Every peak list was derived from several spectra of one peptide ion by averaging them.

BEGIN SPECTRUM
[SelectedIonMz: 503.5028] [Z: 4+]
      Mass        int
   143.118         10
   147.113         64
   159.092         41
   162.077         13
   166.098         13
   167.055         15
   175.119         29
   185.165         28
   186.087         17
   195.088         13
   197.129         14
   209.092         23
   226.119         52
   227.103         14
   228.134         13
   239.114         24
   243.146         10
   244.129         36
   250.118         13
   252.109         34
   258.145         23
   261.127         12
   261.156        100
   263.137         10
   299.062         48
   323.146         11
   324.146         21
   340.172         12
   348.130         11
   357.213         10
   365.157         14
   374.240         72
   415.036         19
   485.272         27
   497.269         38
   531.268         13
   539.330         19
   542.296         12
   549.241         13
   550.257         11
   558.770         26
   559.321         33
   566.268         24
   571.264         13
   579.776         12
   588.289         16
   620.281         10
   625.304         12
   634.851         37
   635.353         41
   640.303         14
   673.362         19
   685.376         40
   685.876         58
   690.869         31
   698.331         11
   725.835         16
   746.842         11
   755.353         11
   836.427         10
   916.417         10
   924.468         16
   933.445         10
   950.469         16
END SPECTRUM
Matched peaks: y1 147.113, imm(W) 159.092, y2-H2O 243.146, y2-NH3 244.129, y2 261.156, y3-NH3 357.213, y3 374.240, y4-NH3 485.272, b8 2+ 531.268, y5-NH3 542.296, y5 559.321, internal ELWH 566.268, b9-NH3 2+ 579.776, b9 2+ 588.289, b5 625.304, y6 673.362, b12-NH3 2+ 746.842, b12 2+ 755.353, y7 836.427, b7 924.468, y8-NH3 933.445, y8 950.469
Best match: NQRPELWHNYNGQINK
Confidence: confident, 99%
Modifications: none
Molecular formula: C88H131N29O26
Explained intensity: 39%
Bond coverage: 10 of 15
Taxon: Escherichia coli
Order taken from the database: N1-E5, L6-W7

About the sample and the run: Sample organism: Escherichia coli. The fragments were produced by HCD.